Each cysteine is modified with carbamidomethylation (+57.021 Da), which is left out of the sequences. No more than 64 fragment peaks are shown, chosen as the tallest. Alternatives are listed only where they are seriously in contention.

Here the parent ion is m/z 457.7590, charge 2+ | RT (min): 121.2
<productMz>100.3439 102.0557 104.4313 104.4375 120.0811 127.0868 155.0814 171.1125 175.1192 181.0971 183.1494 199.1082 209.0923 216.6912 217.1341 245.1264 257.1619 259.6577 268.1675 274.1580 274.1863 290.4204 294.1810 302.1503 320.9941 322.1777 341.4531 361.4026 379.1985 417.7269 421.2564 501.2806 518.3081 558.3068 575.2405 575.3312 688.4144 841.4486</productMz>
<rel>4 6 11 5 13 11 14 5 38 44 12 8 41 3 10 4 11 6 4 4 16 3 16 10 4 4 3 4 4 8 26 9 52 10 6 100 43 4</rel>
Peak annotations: 102.0557: a1 | 120.0811: imm(F) | 127.0868: internal-GP-28 | 155.0814: internal-GP | 171.1125: internal-LG | 175.1192: y1 | 199.1082: a2 | 209.0923: b2-18 | 217.1341: internal-PF-28 | 245.1264: internal-PF | 257.1619: y2-17 | 259.6577: y4^2 | 268.1675: internal-PLG | 274.1863: y2 | 302.1503: internal-GPF | 322.1777: b3-18 | 379.1985: b4-18 | 421.2564: y3 | 501.2806: y4-17 | 518.3081: y4 | 558.3068: y5-17 | 575.3312: y5 | 688.4144: y6
ID: EPLGPFVR
Chance of being right: 99%
Modifications: none | Formula: C43H67N11O11 | Error: +1.4 ppm | Bonds covered: 6 of 7

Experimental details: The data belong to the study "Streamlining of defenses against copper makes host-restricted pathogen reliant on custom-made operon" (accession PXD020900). The biological source of the sample is Bordetella bronchiseptica. The sample was digested using trypsin. Spectra from Q Exactive.